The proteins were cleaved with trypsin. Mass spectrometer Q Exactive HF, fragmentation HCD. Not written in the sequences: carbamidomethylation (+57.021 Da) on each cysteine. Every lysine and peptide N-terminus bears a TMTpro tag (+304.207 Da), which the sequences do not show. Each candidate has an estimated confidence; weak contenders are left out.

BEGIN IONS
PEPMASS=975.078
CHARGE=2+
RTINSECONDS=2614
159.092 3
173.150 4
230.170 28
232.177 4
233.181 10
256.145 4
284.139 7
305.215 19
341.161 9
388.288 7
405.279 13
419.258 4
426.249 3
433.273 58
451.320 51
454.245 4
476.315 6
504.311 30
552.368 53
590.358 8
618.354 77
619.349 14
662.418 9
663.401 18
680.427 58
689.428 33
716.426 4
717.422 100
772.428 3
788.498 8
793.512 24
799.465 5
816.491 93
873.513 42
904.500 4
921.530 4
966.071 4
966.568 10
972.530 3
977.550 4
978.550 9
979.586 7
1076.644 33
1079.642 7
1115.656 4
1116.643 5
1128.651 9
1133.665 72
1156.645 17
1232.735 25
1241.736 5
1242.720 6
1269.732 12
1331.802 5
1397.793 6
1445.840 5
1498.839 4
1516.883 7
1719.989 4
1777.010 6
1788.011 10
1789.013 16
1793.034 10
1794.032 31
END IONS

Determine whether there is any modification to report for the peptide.
No, nothing to report.

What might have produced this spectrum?
QANVVGPWIQTK
Certainty: 0.99
Could also be: none

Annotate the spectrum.
y1 451.320 | y2 552.368 | y3 680.427 | y4 793.512 | y5 979.586 | y6 1076.644 | y7 1133.665 | y8 1232.735 | y9 1331.802 | y10 1445.840 | y11 1516.883 | b1 433.273 | b2 504.311 | b3 618.354 | b4 717.422 | b5 816.491 | b6 873.513 | b8 1156.645 | b9 1269.732 | b10 1397.793 | b11 1498.839 | y3-H2O 662.418 | y3-NH3 663.401 | y7-H2O 1115.656 | y7-NH3 1116.643 | b5-NH3 799.465 | a1 405.279 | a2 476.315 | a3 590.358 | a4 689.428 | a5 788.498 | a8 1128.651 | a9 1241.736 | prec-H2O²⁺ 966.071 | prec-NH3²⁺ 966.568 | internal-PW-CO 256.145 | internal-PW 284.139 | internal-GPW 341.161 | internal-GPWI 454.245 | immonium W 159.092 | intact tag 305.215